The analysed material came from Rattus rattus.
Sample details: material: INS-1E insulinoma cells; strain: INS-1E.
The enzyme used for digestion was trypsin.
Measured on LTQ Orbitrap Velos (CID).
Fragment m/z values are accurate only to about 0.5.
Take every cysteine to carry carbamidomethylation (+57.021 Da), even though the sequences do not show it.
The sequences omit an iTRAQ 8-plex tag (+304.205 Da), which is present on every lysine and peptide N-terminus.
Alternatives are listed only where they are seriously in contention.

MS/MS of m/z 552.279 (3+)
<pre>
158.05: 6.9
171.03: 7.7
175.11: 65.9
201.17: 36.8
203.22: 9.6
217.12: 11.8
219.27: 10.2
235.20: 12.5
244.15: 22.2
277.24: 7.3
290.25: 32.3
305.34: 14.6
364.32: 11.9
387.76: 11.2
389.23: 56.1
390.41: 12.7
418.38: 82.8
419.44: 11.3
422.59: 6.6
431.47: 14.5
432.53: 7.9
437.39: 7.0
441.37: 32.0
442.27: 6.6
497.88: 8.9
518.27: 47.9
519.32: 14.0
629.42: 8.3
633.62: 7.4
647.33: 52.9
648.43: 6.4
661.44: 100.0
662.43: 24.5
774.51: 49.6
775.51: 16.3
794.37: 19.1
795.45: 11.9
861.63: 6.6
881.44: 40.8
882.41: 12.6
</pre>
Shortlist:
1. IDQISM[Oxidation]EEVDR - 99%
Modifications: oxidation on M6
Chemical formula: C61[13C]7H115N18[15N]O26S
Calculated mass: 1653.8187 Da
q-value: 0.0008
Protein match: Developmentally-regulated GTP-binding protein 2 (Drg2, A6HF46)
Precursor neutral mass: 1653.815 Da
Order not shown by the fragments: D2-Q3
Fragment matches: 158.05 -> y1-NH3; 175.11 -> y1; 290.25 -> y2; 387.76 -> b4²⁺; 389.23 -> y3; 390.41 -> y3 13C; 418.38 -> b1; 419.44 -> b1 13C; 431.47 -> b5²⁺; 441.37 -> y7²⁺; 497.88 -> y8²⁺; 518.27 -> y4; 519.32 -> y4 13C; 647.33 -> y5; 648.43 -> y5 13C; 661.44 -> b3; 662.43 -> b3 13C; 774.51 -> b4; 775.51 -> b4 13C; 794.37 -> y6; 795.45 -> y6 13C; 861.63 -> b5; 881.44 -> y7; 882.41 -> y7 13C